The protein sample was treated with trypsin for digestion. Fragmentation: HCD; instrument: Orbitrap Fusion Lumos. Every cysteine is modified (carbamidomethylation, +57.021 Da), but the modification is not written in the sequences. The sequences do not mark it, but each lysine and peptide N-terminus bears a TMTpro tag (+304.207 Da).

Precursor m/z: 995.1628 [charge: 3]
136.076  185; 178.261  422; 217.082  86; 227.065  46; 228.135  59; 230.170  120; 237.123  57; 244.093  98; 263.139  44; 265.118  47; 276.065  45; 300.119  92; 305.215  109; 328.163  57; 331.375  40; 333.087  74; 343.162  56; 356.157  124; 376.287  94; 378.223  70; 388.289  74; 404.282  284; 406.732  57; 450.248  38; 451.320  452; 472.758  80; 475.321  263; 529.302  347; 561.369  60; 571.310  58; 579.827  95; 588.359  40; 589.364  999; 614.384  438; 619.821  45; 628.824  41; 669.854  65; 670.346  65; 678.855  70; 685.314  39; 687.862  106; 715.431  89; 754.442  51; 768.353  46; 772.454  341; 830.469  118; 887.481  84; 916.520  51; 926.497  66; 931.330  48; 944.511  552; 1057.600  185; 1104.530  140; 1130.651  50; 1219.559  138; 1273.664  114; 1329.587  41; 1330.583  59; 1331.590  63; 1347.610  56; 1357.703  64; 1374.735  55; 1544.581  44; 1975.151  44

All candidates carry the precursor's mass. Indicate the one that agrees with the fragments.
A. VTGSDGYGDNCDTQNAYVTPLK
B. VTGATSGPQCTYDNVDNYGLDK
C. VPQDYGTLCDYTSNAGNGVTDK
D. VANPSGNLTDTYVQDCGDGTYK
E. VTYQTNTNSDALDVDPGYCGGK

Choice D, VANPSGNLTDTYVQDCGDGTYK. b and y ion matches: 2 for A, 2 for B, 2 for C, 17 for D and 3 for E.

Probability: 99%
Peak annotations:
y1	451.320
y2	614.384
y3	715.431
y4	772.454
y5	887.481
y6(2+)	472.758
y7	1104.530
y8	1219.559
y9	1347.610
b1	404.282
b2	475.321
b3	589.364
b6	830.469
b7	944.511
b8	1057.600
b10	1273.664
b11	1374.735
y4-18	754.442
y9-17	1330.583
b7-18	926.497
b11-17	1357.703
a1	376.287
a3	561.369
a7	916.520
TD internal	217.082
NL internal	228.135
TY-28 internal	237.123
QD internal	244.093
YV internal	263.139
TY internal	265.118
DC internal	276.065
DCG internal	333.087
VQD internal	343.162
NPSG internal	356.157
imm(Y)	136.076
cleaved tag	305.215
y9-17 iso1	1331.590